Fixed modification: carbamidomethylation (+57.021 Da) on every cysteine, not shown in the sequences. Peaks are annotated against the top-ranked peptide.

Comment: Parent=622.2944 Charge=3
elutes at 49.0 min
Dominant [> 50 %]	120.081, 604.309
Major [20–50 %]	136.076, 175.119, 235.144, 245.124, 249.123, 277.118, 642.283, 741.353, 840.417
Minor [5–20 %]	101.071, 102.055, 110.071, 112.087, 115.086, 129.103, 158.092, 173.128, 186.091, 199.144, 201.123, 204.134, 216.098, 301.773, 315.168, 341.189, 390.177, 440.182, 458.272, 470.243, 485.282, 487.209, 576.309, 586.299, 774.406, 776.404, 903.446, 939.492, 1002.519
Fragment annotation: 204.13 = y2; 341.19 = y3; 470.24 = y4; 642.28 = y6; 741.35 = y7; 840.42 = y8; 939.49 = y9; 277.12 = b2; 440.18 = b3; 129.10 = y1-H2O; 249.12 = a2; 199.14 = internal-VV; 216.10 = internal-SQ; 315.17 = internal-SQV; 101.07 = Q immonium; 102.06 = E immonium; 110.07 = H immonium; 120.08 = F immonium; 136.08 = Y immonium
Candidate peptides:
* FEYVN(deam)GSQVVVGDEHGK | 98%
PTMs: deamidation on N5
Mass error: -1.4 ppm
Explained intensity: 56%
Cleavages seen: 9 of 16
Neutral mass: 1863.861 Da

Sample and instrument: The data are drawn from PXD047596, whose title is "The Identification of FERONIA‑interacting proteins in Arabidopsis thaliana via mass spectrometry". The biological material was derived from Arabidopsis thaliana. The proteins underwent trypsin digestion. Mass spectrometer Q Exactive HF-X, fragmentation HCD.